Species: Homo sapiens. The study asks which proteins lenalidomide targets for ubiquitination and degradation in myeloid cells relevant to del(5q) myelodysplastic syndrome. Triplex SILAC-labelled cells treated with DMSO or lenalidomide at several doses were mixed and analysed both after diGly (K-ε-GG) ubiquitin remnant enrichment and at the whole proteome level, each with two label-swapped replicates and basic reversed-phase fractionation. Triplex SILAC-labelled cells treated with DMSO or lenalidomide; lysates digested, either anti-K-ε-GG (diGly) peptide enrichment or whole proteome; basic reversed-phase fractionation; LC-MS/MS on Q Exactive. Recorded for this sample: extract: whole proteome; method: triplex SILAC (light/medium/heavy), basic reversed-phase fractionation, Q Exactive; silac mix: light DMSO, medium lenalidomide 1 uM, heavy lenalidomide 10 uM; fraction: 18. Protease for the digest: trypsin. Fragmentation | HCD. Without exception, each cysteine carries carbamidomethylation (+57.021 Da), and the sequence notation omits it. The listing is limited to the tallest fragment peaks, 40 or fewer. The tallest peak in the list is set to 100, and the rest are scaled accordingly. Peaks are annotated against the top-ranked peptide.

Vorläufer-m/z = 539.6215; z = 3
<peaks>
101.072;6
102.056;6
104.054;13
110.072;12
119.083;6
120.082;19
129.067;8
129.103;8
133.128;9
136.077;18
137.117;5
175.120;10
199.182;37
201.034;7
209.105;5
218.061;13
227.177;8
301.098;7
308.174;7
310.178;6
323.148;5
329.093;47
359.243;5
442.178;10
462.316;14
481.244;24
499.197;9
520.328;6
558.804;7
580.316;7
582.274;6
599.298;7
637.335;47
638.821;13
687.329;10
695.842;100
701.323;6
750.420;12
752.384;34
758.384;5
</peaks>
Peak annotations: {"175.120": "y1", "199.182": "a2", "227.177": "b2", "359.243": "y3", "558.804": "y9^2", "638.821": "y10^2", "687.329": "y11-NH3^2", "695.842": "y11^2", "752.384": "y12^2"}
Call: LLNCLRDCNVAIR
Probability: 99%
Modifications: only the fixed ones
Chemical formula: C66H117N23O20S2
Theoretical neutral mass: 1615.8287 Da
Matched intensity: 38%
Bond coverage: 6 of 12
Measured neutral mass: 1615.843 Da